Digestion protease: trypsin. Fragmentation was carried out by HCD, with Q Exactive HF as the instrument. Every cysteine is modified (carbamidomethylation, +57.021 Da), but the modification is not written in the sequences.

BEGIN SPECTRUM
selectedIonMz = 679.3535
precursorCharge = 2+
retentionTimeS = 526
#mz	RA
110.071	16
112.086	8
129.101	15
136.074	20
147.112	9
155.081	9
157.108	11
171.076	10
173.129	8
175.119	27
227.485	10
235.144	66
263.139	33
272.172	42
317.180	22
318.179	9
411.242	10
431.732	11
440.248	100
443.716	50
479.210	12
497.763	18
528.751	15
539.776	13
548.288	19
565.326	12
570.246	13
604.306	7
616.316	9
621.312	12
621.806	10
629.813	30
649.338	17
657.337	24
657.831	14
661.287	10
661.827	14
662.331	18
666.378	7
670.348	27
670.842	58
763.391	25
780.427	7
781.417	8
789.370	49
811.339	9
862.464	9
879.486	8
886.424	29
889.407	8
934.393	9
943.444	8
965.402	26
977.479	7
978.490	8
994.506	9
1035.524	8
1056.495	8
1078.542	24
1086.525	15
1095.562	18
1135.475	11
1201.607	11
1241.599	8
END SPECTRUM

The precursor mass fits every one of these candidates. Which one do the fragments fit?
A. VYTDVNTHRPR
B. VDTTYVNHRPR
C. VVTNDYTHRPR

A
Matched fragment ions of the b and y series: 15 for A, 5 for B and 6 for C.

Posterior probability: 99%
Peak labels:
110.071  imm H
112.086  imm R-NH3
136.074  imm Y
157.108  y1-H2O+
175.119  y1+
235.144  a2+
263.139  b2+
272.172  y2+
411.242  y3-NH3+
431.732  y7-NH3++
440.248  y7++
479.210  b4+
497.763  y8++
539.776  y9-NH3++
548.288  y9++
565.326  y4+
621.312  y10-NH3++
629.813  y10++
666.378  y5+
670.348  precursor-H2O++
670.842  precursor-NH3++
763.391  y6-NH3+
780.427  y6+
862.464  y7-NH3+
879.486  y7+
977.479  y8-NH3+
978.490  y8-NH3+ M+1
994.506  y8+
1078.542  y9-NH3+
1086.525  b9+
1095.562  y9+
1241.599  y10-NH3+